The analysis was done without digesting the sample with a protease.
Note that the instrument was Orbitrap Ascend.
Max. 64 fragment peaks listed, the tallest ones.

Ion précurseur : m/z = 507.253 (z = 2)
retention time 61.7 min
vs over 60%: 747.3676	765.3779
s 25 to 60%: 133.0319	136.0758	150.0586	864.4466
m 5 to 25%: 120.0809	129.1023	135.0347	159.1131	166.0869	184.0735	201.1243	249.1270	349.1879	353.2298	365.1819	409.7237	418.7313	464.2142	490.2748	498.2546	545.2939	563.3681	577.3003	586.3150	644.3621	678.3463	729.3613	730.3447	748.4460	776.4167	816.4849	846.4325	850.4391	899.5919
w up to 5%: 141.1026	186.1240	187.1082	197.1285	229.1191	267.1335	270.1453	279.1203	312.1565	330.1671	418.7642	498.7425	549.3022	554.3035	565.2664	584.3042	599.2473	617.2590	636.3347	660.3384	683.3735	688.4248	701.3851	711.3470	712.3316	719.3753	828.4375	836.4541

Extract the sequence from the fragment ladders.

Precursor at m/z 507.253 and 2+, hence neutral mass 1012.491 Da.

y series, read from the C-terminus, beginning at water plus a proton (19.018):
y1 150.0586: +131.0408 = M
y2 249.1270: +99.0684 = V
y? 850.4391: +601.3121 = residues not identified by this step
Going from the last y ion to the whole peptide (MH+): 163.06 = Y

The b-ion series, read from the N-terminus, with a start of 1.007 (one proton):
b? 349.1879: +348.1806 = residues not identified by this step
b? 464.2142: +115.0263 = D
b? 577.3003: +113.0861 = L/I
b? 678.3463: +101.0460 = T
b? 765.3779: +87.0316 = S
b? 864.4466: +99.0687 = V
What is left from the last b ion to MH+ less water: 131.04 = M

Joining the ladders at b 349.1879 and y 850.4391: 185.12 = a gap consistent with G + K

These steps get as far as Y[185.12]DLTSVM, leaving the gaps open. L stands for leucine or isoleucine, which have the same mass.

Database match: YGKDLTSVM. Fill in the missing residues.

The gap of 185.12 is GK, calculated 185.116.
Its calculated mass is 1012.490 Da, and the precursor gives 1012.491.

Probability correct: 99%
Annotated peaks:
136.0758 → immonium Y
150.0586 → y(1)
159.1131 → internal SV-CO
186.1240 → internal GK
187.1082 → internal SV
201.1243 → internal DL-CO
229.1191 → internal DL
249.1270 → y(2)
312.1565 → internal DLT-H2O
330.1671 → internal DLT
349.1879 → b(3)
464.2142 → b(4)
498.7425 → precursor-NH3 2+
549.3022 → a(5)
577.3003 → b(5)
660.3384 → b(6)-H2O
678.3463 → b(6)
747.3676 → b(7)-H2O
765.3779 → b(7)
836.4541 → a(8)
846.4325 → b(8)-H2O
850.4391 → y(8)
864.4466 → b(8)